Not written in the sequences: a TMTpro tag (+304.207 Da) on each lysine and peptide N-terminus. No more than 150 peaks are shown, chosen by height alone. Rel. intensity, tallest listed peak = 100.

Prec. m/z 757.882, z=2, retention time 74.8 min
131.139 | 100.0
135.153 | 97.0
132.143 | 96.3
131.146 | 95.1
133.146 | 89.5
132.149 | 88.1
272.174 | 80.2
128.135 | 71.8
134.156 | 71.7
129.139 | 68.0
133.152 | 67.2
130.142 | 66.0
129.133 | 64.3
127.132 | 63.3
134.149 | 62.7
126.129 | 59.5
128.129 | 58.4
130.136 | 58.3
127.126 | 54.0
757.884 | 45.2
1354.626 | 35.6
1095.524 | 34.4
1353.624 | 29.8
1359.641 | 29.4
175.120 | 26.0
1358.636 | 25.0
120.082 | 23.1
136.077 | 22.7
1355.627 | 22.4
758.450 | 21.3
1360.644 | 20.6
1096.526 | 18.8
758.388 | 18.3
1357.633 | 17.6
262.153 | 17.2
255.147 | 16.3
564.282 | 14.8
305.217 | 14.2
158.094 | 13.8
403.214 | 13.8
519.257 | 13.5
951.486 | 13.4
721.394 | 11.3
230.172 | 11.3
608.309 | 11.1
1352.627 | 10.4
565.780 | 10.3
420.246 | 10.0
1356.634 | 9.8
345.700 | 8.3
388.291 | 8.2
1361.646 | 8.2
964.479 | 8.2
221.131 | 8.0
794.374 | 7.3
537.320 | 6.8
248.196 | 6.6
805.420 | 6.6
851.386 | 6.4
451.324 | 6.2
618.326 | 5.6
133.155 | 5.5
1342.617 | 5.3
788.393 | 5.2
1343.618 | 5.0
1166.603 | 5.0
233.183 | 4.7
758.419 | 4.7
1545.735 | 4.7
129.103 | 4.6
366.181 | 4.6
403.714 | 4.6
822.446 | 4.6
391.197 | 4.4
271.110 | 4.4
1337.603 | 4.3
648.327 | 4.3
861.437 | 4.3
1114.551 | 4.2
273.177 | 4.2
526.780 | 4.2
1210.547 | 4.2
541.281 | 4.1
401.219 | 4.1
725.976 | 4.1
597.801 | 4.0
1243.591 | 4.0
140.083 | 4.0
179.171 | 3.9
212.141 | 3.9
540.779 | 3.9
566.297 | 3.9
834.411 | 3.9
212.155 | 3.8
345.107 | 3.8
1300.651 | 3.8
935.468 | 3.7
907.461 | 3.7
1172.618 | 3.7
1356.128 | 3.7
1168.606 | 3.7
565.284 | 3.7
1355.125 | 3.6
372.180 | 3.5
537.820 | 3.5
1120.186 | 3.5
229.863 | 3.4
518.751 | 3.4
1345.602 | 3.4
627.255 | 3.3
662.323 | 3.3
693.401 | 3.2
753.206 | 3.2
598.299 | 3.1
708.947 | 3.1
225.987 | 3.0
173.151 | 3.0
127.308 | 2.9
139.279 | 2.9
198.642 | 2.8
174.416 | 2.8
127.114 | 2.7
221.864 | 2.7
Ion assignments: 175.120 is y(1); 272.174 is y(2); 401.219 is y(3); 564.282 is y(4); 794.374 is y(6); 907.461 is y(7); 964.479 is y(8); 1095.524 is y(9); 420.246 is b(1); 608.309 is b(3); 721.394 is b(4); 822.446 is b(5); 951.486 is b(6); 1114.551 is b(7); 1243.591 is b(8); 158.094 is y(1)-NH3; 255.147 is y(2)-NH3; 693.401 is a(4); 757.884 is parent(2+); 136.077 is immonium Y; 305.217 is intact tag; 126.129 is tag reporter; 127.126 is tag reporter; 127.132 is tag reporter; 128.129 is tag reporter; 128.135 is tag reporter; 129.133 is tag reporter; 129.139 is tag reporter; 130.136 is tag reporter; 130.142 is tag reporter; 131.139 is tag reporter; 131.146 is tag reporter; 132.143 is tag reporter; 132.149 is tag reporter; 133.146 is tag reporter; 133.152 is tag reporter; 133.155 is tag reporter; 134.149 is tag reporter; 134.156 is tag reporter; 135.153 is tag reporter; 273.177 is y(2)+i; 565.284 is y(4)+i; 758.388 is parent(2+)+i; 1096.526 is y(9)+i
Shortlist:
1) DMGITEYEPR - 0.99
Calculated mass: 1513.7407 Da
Bonds covered: 9 of 9

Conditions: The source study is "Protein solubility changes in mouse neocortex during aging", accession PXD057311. Material from Mus musculus was analysed. Sample details: run type: fraction series; material: neocortex; fraction: basic pH fraction 42. Enzymatic digestion was performed using trypsin. Run on Orbitrap Exploris 480, fragmented with HCD.